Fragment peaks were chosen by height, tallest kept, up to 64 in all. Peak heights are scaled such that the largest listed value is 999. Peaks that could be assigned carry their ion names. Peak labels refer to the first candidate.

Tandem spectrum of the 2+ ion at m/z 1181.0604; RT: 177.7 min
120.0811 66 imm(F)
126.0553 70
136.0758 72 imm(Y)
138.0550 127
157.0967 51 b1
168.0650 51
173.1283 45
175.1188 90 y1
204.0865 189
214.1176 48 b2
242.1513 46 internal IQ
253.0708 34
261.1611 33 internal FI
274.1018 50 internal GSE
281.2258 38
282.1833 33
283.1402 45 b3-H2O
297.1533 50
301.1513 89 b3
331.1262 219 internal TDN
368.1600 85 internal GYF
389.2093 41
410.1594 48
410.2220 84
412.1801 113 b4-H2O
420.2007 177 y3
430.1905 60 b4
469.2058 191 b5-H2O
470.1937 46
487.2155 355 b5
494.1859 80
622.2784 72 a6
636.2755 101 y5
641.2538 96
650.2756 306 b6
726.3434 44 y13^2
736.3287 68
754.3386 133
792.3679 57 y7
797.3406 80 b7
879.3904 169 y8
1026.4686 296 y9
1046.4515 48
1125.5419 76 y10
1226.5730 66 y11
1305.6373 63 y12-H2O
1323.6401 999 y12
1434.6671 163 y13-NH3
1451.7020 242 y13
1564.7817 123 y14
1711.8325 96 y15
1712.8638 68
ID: [+43.0058]-LGSEGYFIQPTVFSGVTDNMR (probable)
Modifications: carbamylation on the N-terminus
Theoretical neutral mass: 2360.1107 Da
Matched intensity: 78%
Bonds covered: 17 of 20
Protein: Aldehyde dehydrogenase (DPMN_143499, A0A9D4GH85)
Neutral mass: 2360.106 Da
Residues the ladder does not order: G15-V16, T17-D18, N19-M20

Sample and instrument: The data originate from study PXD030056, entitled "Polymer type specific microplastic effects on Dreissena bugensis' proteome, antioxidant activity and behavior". Source organism: Dreissena rostriformis bugensis. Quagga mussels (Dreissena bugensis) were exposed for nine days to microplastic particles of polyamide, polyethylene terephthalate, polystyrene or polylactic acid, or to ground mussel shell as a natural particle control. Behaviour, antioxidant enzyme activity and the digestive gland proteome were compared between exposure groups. Conditions of this sample: material: digestive gland. The digest was prepared with trypsin. Measured on Q Exactive HF-X.